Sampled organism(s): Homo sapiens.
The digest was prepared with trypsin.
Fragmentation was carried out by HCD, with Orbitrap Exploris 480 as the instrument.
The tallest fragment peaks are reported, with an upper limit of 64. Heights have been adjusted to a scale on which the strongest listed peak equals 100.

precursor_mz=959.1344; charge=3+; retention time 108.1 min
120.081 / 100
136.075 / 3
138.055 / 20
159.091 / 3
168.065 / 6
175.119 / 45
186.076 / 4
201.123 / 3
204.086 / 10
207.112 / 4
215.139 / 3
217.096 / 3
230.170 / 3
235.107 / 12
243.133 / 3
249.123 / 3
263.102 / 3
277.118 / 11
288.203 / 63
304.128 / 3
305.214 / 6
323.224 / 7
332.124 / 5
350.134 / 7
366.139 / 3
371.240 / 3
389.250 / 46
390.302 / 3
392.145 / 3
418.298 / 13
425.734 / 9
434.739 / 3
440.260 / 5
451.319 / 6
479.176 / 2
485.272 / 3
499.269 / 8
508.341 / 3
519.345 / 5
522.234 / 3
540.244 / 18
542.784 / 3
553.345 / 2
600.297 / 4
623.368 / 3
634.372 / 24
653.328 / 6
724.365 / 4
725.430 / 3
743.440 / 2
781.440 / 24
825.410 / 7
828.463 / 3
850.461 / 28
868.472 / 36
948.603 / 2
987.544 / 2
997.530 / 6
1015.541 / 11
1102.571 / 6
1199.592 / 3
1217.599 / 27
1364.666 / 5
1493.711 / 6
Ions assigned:
mz,ion
175.12,y1
288.20,y2
389.25,y3
540.24,y4
653.33,y5
724.37,y6
825.41,y7
418.30,b1
519.35,b2
634.37,b3
781.44,b4
868.47,b5
1015.54,b6
1102.57,b7
1217.60,b8
1364.67,b9
1493.71,b10
371.24,y3-H2O
522.23,y4-H2O
850.46,b5-H2O
997.53,b6-H2O
1199.59,b8-H2O
390.30,a1
987.54,a6
201.12,internal-LS
207.11,internal-FS-CO
215.14,internal-TI
217.10,internal-FS-H2O
235.11,internal-FS
243.13,internal-EL
249.12,internal-FE-CO
263.10,internal-DF
277.12,internal-FE
332.12,internal-DFS-H2O
350.13,internal-DFS
392.15,internal-DFE
479.18,internal-SDFE
120.08,F immonium
305.21,intact tag
Putative peptide: [+304.2071]-ITDFSFSDFELSDLETALC[+47.9847]TIR [90%]
PTMs: a TMTpro tag on the N-terminus and trioxidation on C19
Calculated monoisotopic mass: 2874.3806 Da
Bonds covered: 17 of 21
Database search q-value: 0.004
Protein's organism: Homo sapiens
Neutral mass: 2874.381 Da
Stretches of unproven order: L11-E15